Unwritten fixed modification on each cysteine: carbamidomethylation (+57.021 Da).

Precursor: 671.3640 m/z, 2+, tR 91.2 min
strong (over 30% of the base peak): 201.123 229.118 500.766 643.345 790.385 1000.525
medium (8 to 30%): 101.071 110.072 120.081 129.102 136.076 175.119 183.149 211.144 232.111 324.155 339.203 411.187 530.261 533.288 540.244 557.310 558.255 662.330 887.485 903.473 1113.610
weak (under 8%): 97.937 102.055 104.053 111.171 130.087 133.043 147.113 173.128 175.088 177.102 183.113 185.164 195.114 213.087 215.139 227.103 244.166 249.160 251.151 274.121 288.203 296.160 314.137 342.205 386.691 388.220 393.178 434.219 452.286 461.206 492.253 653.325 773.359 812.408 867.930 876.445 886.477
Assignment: VELPLQEVCVR 0.99
Precursor error: +0.9 ppm
Protein match: Aspartyl aminopeptidase (NEMVEDRAFT_v1g238321, A7RHL4)
Position in protein: 394-404
Organism: Nematostella vectensis
Observed mass: 1340.713 Da
Peak annotations: 229.12 is b2; 1000.53 is y8; 500.77 is y8(2+); 201.12 is a2; 790.39 is y6; 183.15 is internal LP-28; 211.14 is internal LP; 175.12 is y1; 662.33 is y5; 557.31 is y9(2+); 903.47 is y7; 339.20 is internal PLQ; 1113.61 is y9; 101.07 is immonium Q; 533.29 is y4; 434.22 is y3; 342.21 is b3; 386.69 is y6-18(2+); 102.06 is immonium E; 492.25 is y8-17(2+); 452.29 is internal LPLQ; 133.04 is immonium C(cam); 773.36 is y6-17

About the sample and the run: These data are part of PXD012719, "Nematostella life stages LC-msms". The sample comes from Nematostella vectensis. Eggs dejellied with cysteine; lysis in 8 M urea/ammonium bicarbonate, DTT/iodoacetamide, trypsin digestion, C18 StageTip desalting; nanoUHPLC 180-min gradient on 50 cm PepMap C18, Q Exactive Plus, data-dependent top-15 HCD. The digestion used trypsin. Precursors were fragmented using HCD.